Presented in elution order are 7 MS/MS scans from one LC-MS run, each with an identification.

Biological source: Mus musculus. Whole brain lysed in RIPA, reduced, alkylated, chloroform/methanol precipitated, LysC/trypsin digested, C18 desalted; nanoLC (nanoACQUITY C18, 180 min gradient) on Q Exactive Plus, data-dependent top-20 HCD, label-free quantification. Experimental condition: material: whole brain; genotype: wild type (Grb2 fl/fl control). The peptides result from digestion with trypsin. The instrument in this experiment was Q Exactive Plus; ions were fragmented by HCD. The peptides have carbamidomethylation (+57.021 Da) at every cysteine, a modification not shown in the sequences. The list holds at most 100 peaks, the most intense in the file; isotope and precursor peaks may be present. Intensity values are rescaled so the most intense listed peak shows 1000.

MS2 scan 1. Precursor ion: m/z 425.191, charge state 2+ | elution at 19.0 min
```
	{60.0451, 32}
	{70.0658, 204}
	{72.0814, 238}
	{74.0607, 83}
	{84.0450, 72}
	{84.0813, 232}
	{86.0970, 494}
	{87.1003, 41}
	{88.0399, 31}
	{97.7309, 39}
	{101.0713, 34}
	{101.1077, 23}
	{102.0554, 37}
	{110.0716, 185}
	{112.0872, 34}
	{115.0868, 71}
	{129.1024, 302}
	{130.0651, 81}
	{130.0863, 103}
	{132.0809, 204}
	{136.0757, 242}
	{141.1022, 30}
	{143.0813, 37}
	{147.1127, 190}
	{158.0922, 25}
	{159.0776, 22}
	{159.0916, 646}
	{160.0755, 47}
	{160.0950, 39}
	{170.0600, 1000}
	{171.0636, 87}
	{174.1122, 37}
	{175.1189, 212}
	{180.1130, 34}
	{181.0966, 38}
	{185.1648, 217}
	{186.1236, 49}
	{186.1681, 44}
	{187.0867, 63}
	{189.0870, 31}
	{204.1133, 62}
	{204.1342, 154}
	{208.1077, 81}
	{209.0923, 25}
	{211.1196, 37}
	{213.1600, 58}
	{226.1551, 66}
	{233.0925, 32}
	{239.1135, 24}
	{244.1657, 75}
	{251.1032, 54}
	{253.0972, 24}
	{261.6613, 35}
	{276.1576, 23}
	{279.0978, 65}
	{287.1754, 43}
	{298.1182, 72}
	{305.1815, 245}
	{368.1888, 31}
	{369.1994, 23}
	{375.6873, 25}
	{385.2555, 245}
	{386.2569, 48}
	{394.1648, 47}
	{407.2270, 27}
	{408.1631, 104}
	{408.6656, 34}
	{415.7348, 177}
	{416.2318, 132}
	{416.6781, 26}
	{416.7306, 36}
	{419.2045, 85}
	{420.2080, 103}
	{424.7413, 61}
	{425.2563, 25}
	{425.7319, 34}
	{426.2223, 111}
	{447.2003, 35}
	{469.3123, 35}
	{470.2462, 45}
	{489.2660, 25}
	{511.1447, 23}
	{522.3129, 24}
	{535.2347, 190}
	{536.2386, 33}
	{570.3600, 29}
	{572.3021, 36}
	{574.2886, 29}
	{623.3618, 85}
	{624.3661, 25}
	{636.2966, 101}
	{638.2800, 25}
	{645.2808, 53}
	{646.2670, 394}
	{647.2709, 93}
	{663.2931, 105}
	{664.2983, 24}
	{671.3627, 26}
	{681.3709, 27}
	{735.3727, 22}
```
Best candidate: WQDDTGK
Match confidence: almost certain
Alternative assignments: n/a
Modifications: none | Cleavages seen: 6 of 6 | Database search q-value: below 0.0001 | Source protein: Large ribosomal subunit protein uL3 (Rpl3, P27659)
Ions assigned: 159.0916 imm W, 646.2670 y6-NH3, 129.1024 y1-H2O, 305.1815 y3, 84.0813 imm K-NH3, 147.1127 y1, 535.2347 y5, 204.1342 y2, 663.2931 y6, 420.2080 y4, 130.0863 y1-NH3, 647.2709 y6-NH3 M+1, 74.0607 imm T, 298.1182 b2-NH3, 84.0450 imm Q-NH3, 645.2808 y6-H2O, 186.1236 y2-H2O, 160.0950 imm W M+1, 101.0713 imm Q, 536.2386 y5 M+1, 88.0399 imm D, 416.6781 precursor-NH3++, 664.2983 y6 M+1, 101.1077 imm K

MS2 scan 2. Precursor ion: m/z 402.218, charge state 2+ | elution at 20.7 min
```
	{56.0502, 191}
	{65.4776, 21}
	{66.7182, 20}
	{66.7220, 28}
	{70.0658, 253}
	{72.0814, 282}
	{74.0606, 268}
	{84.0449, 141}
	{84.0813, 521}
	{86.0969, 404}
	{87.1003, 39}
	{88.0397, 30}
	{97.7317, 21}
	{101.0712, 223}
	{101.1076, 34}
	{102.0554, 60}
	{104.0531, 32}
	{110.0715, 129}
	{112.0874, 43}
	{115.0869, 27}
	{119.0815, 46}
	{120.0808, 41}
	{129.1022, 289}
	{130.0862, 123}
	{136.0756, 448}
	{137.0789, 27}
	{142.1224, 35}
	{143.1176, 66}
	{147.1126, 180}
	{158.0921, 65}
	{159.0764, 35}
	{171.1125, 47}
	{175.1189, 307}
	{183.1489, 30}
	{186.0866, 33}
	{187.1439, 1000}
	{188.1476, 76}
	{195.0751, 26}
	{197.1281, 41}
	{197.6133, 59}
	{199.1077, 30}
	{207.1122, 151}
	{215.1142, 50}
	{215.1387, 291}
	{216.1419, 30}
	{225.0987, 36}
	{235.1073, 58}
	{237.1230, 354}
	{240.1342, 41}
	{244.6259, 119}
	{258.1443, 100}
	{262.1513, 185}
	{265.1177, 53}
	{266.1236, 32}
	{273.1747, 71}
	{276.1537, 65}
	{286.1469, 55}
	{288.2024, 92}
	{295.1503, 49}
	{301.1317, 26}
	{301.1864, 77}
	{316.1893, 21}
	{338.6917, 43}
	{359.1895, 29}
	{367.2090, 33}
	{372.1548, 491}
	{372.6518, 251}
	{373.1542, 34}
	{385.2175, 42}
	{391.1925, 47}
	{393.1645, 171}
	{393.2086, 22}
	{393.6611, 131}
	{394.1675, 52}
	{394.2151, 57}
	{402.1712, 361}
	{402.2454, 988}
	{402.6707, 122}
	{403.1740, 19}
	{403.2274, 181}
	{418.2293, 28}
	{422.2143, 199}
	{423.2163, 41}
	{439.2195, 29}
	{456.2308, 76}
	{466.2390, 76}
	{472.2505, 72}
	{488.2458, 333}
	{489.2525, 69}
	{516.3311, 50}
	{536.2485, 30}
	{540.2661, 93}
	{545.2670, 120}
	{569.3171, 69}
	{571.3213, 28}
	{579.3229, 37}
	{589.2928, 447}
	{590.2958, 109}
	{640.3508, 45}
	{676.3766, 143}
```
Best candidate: TITPESR
Match confidence: almost certain
Alternative assignments: n/a
Modifications: none | Cleavages seen: 5 of 6 | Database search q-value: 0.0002 | Source protein: Protein piccolo (Pclo, Q9QYX7)
Ions assigned: 187.1439 a2, 589.2928 y5, 86.0969 imm L/I, 488.2458 y4, 175.1189 y1, 215.1387 b2, 74.0606 a1, 70.0658 imm P, 262.1513 y2, 84.0449 imm E-H2O, 244.6259 y4++, 590.2958 y5 M+1, 188.1476 a2 M+1, 489.2525 y4 M+1, 158.0921 y1-NH3, 102.0554 imm E, 286.1469 y5-H2O++, 295.1503 y5++, 391.1925 y3, 112.0874 imm R-NH3, 197.1281 b2-H2O, 87.1003 imm L/I M+1, 216.1419 b2 M+1, 393.2086 precursor-H2O++, 316.1893 b3

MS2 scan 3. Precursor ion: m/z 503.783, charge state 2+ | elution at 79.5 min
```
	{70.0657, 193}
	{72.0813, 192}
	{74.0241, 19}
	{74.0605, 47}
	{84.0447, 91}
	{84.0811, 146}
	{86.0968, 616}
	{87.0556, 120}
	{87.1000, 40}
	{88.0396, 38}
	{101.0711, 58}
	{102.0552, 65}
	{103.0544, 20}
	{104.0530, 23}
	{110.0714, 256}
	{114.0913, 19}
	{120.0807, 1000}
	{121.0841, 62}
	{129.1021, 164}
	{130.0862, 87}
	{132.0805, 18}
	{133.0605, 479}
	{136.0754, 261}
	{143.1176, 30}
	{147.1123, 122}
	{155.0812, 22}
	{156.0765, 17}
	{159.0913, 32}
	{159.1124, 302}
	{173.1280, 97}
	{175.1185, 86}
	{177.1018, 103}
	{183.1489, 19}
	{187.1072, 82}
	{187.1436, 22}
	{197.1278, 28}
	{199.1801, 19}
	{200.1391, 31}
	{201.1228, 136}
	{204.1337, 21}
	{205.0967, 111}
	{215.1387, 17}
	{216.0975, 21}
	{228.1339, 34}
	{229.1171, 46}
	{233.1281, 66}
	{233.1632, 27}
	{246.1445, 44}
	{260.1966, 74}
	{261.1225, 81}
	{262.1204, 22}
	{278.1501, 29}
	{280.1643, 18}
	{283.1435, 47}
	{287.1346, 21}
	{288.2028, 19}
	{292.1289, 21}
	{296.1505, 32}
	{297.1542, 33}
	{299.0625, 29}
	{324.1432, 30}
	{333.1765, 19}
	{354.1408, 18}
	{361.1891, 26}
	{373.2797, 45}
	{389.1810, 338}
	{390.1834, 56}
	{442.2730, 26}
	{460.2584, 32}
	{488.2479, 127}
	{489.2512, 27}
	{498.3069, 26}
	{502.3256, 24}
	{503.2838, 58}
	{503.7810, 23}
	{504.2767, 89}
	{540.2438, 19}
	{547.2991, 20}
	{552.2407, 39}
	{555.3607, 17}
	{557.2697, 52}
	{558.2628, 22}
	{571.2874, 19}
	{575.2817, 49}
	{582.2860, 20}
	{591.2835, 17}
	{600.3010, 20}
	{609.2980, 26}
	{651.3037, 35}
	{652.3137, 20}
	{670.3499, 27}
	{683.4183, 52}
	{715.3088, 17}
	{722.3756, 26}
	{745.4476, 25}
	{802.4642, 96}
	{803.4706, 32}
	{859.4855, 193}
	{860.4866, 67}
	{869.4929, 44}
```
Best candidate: FGGGSVELLK
Match confidence: almost certain
Alternative assignments: n/a
Modifications: none | Cleavages seen: 6 of 9 | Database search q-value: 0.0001 | Source protein: Trifunctional enzyme subunit alpha, mitochondrial (Hadha, Q8BMS1)
Ions assigned: 120.0807 imm F, 86.0968 imm L/I, 859.4855 y9, 72.0813 imm V, 129.1021 y1-H2O, 84.0811 imm K-NH3, 147.1123 y1, 205.0967 b2, 177.1018 a2, 802.4642 y8, 84.0447 imm E-H2O, 130.0862 y1-NH3, 260.1966 y2, 860.4866 y9 M+1, 102.0552 imm E, 121.0841 imm F M+1, 373.2797 y3, 87.1000 imm L/I M+1, 803.4706 y8 M+1, 745.4476 y7, 503.7810 precursor++, 262.1204 b3

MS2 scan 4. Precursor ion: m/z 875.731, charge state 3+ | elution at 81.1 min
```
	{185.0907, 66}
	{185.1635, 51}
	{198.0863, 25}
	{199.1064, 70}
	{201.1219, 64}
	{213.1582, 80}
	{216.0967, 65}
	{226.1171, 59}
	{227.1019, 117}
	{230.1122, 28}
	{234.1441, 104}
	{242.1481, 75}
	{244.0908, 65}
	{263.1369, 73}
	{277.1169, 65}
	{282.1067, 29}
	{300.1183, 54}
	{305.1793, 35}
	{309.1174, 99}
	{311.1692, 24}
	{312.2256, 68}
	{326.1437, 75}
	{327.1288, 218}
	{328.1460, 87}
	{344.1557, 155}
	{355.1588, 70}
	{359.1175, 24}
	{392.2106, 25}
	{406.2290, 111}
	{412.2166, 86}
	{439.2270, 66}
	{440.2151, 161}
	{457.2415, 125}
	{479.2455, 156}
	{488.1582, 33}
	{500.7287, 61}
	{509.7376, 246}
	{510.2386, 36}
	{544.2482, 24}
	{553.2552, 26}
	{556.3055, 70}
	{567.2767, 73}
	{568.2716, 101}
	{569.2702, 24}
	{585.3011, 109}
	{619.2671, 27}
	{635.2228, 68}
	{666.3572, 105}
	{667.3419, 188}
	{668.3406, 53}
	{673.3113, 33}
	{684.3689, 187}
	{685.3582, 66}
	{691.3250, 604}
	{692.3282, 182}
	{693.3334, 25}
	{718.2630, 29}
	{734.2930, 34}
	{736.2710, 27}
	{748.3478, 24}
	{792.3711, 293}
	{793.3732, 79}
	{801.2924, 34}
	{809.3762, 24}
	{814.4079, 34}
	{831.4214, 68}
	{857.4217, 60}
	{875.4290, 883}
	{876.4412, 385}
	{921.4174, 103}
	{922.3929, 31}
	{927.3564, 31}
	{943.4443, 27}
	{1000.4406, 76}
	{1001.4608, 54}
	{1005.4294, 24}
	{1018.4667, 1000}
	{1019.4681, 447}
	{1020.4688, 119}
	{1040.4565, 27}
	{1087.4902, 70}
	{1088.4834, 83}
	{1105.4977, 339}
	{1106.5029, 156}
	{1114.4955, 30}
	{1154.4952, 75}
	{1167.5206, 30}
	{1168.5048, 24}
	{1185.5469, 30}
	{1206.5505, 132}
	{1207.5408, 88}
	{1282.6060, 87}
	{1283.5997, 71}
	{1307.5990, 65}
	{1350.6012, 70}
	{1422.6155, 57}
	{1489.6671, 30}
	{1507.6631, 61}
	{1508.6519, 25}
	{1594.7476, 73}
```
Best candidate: QSQIQVFEDGADTTSPETPDSSASK
Match confidence: almost certain
Alternative assignments: n/a
Modifications: none | Cleavages seen: 18 of 24 | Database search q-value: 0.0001 | Source protein: Dynactin subunit 1 (Dctn1, O08788)
Ions assigned: 1018.4667 y10, 691.3250 y7, 1019.4681 y10 M+1, 1105.4977 y11, 792.3711 y8, 509.7376 y10++, 327.1288 b3-NH3, 667.3419 b6-NH3, 684.3689 b6, 692.3282 y7 M+1, 440.2151 b4-NH3, 479.2455 y5, 1106.5029 y11 M+1, 344.1557 b3, 1206.5505 y12, 457.2415 b4, 1020.4688 y10 M+2, 227.1019 int PE, 585.3011 b5, 666.3572 b6-H2O, 234.1441 y2, 921.4174 y9, 568.2716 b5-NH3, 1088.4834 y11-NH3, 793.3732 y8 M+1, 1000.4406 y10-H2O, 326.1437 b3-H2O, 242.1481 int QI, 567.2767 b5-H2O, 199.1064 int TP, 1087.4902 y11-H2O, 831.4214 b7, 185.0907 int SP, 439.2270 b4-H2O, 1307.5990 y13, 244.0908 int DGA, 216.0967 b2, 277.1169 int FE, 500.7287 y10-H2O++, 1422.6155 y14, 1001.4608 y10-NH3, 300.1183 int PDS, 668.3406 b6-NH3 M+1, 510.2386 y10++ M+1, 305.1793 y3, 814.4079 b7-NH3, 673.3113 y7-H2O, 1114.4955 b10-H2O, 1185.5469 b11-H2O, 282.1067 int PDS-H2O, 943.4443 b8-NH3, 553.2552 y11++, 693.3334 y7 M+2, 198.0863 b2-H2O, 392.2106 y4, 544.2482 y11-H2O++, 569.2702 b5-NH3 M+1, 359.1175 int DGAD

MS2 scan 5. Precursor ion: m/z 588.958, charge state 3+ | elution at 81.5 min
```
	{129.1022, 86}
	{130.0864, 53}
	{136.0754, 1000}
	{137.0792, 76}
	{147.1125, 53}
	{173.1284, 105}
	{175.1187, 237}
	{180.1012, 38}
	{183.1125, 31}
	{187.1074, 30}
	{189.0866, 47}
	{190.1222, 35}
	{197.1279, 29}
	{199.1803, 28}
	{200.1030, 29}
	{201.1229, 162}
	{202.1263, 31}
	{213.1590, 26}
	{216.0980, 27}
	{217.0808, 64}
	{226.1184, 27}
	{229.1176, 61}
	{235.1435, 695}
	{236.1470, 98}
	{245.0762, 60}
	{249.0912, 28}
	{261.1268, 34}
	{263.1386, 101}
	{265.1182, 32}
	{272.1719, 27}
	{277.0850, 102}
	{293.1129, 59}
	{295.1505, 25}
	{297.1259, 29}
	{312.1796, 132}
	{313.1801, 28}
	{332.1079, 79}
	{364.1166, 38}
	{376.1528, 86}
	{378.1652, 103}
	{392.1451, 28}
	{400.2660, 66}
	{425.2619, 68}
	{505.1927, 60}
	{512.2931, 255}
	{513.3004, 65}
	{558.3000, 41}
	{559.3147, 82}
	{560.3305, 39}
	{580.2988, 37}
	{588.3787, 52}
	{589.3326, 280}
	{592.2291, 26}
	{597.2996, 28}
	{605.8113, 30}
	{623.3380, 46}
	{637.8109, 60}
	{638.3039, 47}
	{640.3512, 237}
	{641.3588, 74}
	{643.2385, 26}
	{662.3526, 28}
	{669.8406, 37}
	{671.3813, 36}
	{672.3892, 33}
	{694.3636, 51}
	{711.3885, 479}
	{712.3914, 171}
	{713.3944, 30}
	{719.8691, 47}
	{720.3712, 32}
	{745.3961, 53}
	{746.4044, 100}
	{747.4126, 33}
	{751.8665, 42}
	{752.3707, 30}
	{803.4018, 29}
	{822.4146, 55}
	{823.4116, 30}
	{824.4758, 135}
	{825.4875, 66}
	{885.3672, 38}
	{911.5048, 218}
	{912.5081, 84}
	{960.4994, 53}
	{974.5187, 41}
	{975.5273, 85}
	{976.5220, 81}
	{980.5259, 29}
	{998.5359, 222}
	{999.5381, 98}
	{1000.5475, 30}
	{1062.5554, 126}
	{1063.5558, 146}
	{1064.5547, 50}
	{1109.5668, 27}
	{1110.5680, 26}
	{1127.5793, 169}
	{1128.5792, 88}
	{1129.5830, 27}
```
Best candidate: YVDLM[Oxidation]ESSIAQSIHR
Match confidence: almost certain
Alternative assignments: n/a
Modifications: oxidation on M5 | Cleavages seen: 13 of 14 | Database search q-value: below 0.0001 | Source protein: Calcium-dependent secretion activator 1 (Cadps, Q80TJ1)
Ions assigned: 136.0754 imm Y, 235.1435 a2, 711.3885 y6, 512.2931 y4, 640.3512 y5, 175.1187 y1, 998.5359 y9, 911.5048 y8, 712.3914 y6 M+1, 1127.5793 y10, 201.1229 int SI, 824.4758 y7, 312.1796 y2, 173.1284 int SI-CO, 378.1652 b3, 277.0850 int M[Oxidation]E, 263.1386 b2, 999.5381 y9 M+1, 236.1470 a2 M+1, 1128.5792 y10 M+1, 376.1528 int DLM[Oxidation], 912.5081 y8 M+1, 137.0792 imm Y M+1, 641.3588 y5 M+1, 425.2619 y3, 513.3004 y4 M+1, 217.0808 int ES, 229.1176 int DL, 637.8109 y11++, 505.1927 int DLM[Oxidation]E, 719.8691 y13-CH4SO++, 189.0866 int ES-CO, 751.8665 y13++, 364.1166 int M[Oxidation]ES, 261.1268 int LM[Oxidation], 720.3712 y13-CH4SO++ M+1, 183.1125 int SI-H2O, 202.1263 int SI M+1, 1000.5475 y9 M+2, 752.3707 y13++ M+1, 713.3944 y6 M+2, 605.8113 y11-CH4SO++, 200.1030 int AQ, 980.5259 y9-H2O, 249.0912 int M[Oxidation]E-CO, 313.1801 y2 M+1, 1129.5830 y10 M+2, 1109.5668 y10-H2O, 216.0980 int QS, 1110.5680 y10-H2O M+1, 295.1505 y2-NH3

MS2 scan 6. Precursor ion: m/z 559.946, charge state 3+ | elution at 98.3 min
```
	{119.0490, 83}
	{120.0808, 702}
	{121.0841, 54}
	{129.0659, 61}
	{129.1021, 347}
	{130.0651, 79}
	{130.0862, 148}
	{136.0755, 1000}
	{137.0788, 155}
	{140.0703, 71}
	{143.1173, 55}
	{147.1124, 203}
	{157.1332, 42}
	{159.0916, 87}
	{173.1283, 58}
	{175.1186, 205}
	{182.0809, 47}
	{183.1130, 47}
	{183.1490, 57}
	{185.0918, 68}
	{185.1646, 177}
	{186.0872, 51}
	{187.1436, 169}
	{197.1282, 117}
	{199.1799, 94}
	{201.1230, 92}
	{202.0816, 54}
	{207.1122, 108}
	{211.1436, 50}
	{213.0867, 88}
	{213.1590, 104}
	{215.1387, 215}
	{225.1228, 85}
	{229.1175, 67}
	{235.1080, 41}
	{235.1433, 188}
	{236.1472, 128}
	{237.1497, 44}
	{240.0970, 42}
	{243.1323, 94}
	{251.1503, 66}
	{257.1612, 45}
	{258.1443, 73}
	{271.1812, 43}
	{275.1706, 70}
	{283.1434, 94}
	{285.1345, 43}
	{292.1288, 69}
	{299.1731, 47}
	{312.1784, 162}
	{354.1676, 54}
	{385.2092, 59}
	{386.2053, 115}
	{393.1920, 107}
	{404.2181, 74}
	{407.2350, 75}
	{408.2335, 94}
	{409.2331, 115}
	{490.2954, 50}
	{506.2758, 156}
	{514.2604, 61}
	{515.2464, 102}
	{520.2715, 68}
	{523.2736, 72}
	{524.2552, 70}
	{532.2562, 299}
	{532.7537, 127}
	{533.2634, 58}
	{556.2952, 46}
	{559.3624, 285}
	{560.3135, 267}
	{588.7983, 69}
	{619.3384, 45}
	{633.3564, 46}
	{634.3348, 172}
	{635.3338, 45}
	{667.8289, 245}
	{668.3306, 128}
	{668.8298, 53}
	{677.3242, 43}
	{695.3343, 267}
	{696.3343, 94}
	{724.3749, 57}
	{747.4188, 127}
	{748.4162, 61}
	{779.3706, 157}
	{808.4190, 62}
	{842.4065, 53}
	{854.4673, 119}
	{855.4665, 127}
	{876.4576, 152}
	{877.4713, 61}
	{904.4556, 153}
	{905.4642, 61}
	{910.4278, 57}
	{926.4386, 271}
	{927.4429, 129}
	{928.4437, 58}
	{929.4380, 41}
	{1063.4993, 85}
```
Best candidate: ETISALHFCETLTR
Match confidence: almost certain
Alternative assignments: n/a
Modifications: only the fixed ones | Cleavages seen: 9 of 13 | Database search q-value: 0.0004 | Source protein: Syntaxin-binding protein 5 (Stxbp5, Q8K400)
Ions assigned: 120.0808 imm F, 532.2562 y8++, 926.4386 y7, 667.8289 y11++, 175.1186 y1, 779.3706 y6, 927.4429 y7 M+1, 668.3306 y11++ M+1, 532.7537 y8++ M+1, 213.0867 b2-H2O, 1063.4993 y8, 588.7983 y9++, 928.4437 y7 M+2, 724.3749 y12++, 121.0841 imm F M+1, 668.8298 y11++ M+2, 490.2954 y4, 619.3384 y5

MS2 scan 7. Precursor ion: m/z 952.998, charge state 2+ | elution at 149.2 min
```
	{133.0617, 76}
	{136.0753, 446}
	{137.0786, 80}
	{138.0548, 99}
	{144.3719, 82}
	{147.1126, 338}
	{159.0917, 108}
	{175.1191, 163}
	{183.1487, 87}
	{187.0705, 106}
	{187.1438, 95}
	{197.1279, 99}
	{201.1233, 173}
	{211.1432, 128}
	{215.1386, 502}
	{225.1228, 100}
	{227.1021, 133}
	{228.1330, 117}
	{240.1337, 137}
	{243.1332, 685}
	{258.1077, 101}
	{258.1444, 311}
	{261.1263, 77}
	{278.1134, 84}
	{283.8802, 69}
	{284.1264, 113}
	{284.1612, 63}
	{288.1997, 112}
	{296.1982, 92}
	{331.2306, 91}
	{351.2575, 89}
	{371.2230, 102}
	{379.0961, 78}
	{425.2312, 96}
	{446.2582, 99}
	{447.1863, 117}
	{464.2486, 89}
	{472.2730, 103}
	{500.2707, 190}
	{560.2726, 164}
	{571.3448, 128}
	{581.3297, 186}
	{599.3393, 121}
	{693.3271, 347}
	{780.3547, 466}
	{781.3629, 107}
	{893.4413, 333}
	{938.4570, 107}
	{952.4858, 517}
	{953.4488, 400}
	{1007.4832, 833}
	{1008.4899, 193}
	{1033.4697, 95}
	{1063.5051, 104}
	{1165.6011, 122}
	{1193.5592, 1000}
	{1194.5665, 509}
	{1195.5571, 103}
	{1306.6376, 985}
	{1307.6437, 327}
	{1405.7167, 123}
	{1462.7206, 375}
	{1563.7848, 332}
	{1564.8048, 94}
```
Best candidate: ELVTGVLWNLSSCDALK
Match confidence: almost certain
Alternative assignments: n/a
Modifications: only the fixed ones | Cleavages seen: 13 of 16 | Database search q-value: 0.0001 | Source protein: Catenin delta-2 (Ctnnd2, O35927)
Ions assigned: 1193.5592 y10, 1306.6376 y11, 1007.4832 y9, 243.1332 b2, 1194.5665 y10 M+1, 215.1386 a2, 780.3547 y7, 1462.7206 y13, 693.3271 y6, 147.1126 y1, 893.4413 y8, 1563.7848 y14, 1307.6437 y11 M+1, 258.1444 int VTG, 1008.4899 y9 M+1, 500.2707 b5, 581.3297 b6-H2O, 201.1233 int VT, 240.1337 int VTG-H2O, 571.3448 a6, 1405.7167 y12, 599.3393 b6, 228.1330 int NL, 159.0917 imm W, 781.3629 y7 M+1, 187.0705 int DA, 472.2730 a5, 225.1228 b2-H2O, 446.2582 y4, 331.2306 y3